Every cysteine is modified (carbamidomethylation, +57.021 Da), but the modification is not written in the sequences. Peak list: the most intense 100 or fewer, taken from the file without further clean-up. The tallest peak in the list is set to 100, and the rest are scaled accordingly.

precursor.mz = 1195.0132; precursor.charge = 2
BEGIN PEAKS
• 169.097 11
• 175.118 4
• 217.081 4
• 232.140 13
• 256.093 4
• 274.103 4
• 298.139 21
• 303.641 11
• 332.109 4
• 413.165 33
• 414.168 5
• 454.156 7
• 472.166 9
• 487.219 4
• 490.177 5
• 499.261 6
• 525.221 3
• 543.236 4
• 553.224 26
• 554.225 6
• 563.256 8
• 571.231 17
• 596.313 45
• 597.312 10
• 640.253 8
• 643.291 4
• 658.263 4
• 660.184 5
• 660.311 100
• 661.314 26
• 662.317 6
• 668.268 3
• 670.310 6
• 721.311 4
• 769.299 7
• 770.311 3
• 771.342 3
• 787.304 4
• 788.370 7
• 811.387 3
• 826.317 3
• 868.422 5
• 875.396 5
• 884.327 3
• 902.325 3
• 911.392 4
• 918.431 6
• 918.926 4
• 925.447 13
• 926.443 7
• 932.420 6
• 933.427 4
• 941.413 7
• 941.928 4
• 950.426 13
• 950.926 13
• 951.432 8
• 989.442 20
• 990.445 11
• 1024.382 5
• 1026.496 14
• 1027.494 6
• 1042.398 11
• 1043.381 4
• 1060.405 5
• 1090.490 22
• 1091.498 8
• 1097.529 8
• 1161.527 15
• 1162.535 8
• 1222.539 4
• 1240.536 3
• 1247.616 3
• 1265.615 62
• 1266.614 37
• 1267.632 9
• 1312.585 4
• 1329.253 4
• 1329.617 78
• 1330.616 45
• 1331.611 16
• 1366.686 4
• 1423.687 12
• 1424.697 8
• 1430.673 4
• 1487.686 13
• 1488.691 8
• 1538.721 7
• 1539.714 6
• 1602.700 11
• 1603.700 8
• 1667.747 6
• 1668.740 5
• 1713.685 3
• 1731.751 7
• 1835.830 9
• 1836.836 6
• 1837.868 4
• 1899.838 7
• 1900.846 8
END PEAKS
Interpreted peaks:
| m/z | ion |
|---|---|
| 175.118 | y(1) +R |
| 232.140 | y(2) +G |
| 563.256 | y(5) +PSM[Oxidation] |
| 660.311 | y(6) +P |
| 788.370 | y(7) +Q |
| 875.396 | y(8) +S |
| 932.420 | y(9) +G |
| 989.442 | y(10) +G |
| 1090.490 | y(11) +T |
| 1161.527 | y(12) +A |
| 1329.617 | y(14) +PA |
| 1430.673 | y(15) +T |
| 1487.686 | y(16) +G |
| 1602.700 | y(17) +D |
| 1731.751 | y(18) +E |
| 1899.838 | y(20) +PA |
| 950.426 | y(20)++ |
| 217.081 | b(2) +SE |
| 332.109 | b(3) +D |
| 490.177 | b(5) +GT |
| 658.263 | b(7) +PA |
| 787.304 | b(8) +E |
| 902.325 | b(9) +D |
| 1060.405 | b(11) +GT |
| 499.261 | y(5)-CH4SO |
| 596.313 | y(6)-CH4SO |
| 643.291 | y(6)-NH3 |
| 771.342 | y(7)-NH3 |
| 868.422 | y(9)-CH4SO |
| 925.447 | y(10)-CH4SO |
| 1026.496 | y(11)-CH4SO |
| 1097.529 | y(12)-CH4SO |
| 1265.615 | y(14)-CH4SO |
| 1312.585 | y(14)-NH3 |
| 1423.687 | y(16)-CH4SO |
| 1538.721 | y(17)-CH4SO |
| 1667.747 | y(18)-CH4SO |
| 918.431 | y(20)-CH4SO++ |
| 941.413 | y(20)-H2O++ |
| 472.166 | b(5)-H2O |
| 640.253 | b(7)-H2O |
| 769.299 | b(8)-H2O |
| 884.327 | b(9)-H2O |
| 1042.398 | b(11)-H2O |
| 169.097 | internal PA |
| 256.093 | internal DGT-H2O |
| 274.103 | internal DGT |
| 298.139 | internal PAE |
| 413.165 | internal PAED |
| 571.231 | internal PAEDGT |
| 414.168 | internal PAED 13C |
| 597.312 | y(6)-CH4SO 13C |
| 661.314 | y(6) 13C |
| 662.317 | y(6) 13C2 |
| 918.926 | y(20)-CH4SO++ 13C |
| 926.443 | y(10)-CH4SO 13C |
| 933.427 | y(9) 13C |
| 950.926 | y(20)++ 13C |
| 951.432 | y(20)++ 13C2 |
| 990.445 | y(10) 13C |
| 1027.494 | y(11)-CH4SO 13C |
| 1091.498 | y(11) 13C |
| 1162.535 | y(12) 13C |
| 1266.614 | y(14)-CH4SO 13C |
| 1330.616 | y(14) 13C |
| 1331.611 | y(14) 13C2 |
| 1424.697 | y(16)-CH4SO 13C |
| 1488.691 | y(16) 13C |
| 1539.714 | y(17)-CH4SO 13C |
| 1603.700 | y(17) 13C |
| 1668.740 | y(18)-CH4SO 13C |
| 1900.846 | y(20) 13C |
Suggested sequence: SEDGTPAEDGTPAATGGSQPPSM[Oxidation]GR (99%)
PTMs: oxidation on M23
Chemical formula: C94H149N29O42S
Monoisotopic mass: 2388.0136 Da
Precursor mass error: -0.7 ppm
Matched intensity: 86%
Bonds covered: 18 of 24
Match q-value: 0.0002
Protein: Myb-binding protein 1A (MYBBP1A, Q9BQG0)
Protein positions: 1186-1210
Species: Homo sapiens
Observed mass: 2388.012 Da
Order not shown by the fragments: S1-E2, G4-T5, P6-A7, P12-A13, P21-M23

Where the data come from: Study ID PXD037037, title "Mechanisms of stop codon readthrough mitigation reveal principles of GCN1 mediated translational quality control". The study's record names Caenorhabditis elegans and Homo sapiens. The proteins had been digested by trypsin. The fragmentation method was HCD, and the measurements were made on Q Exactive HF.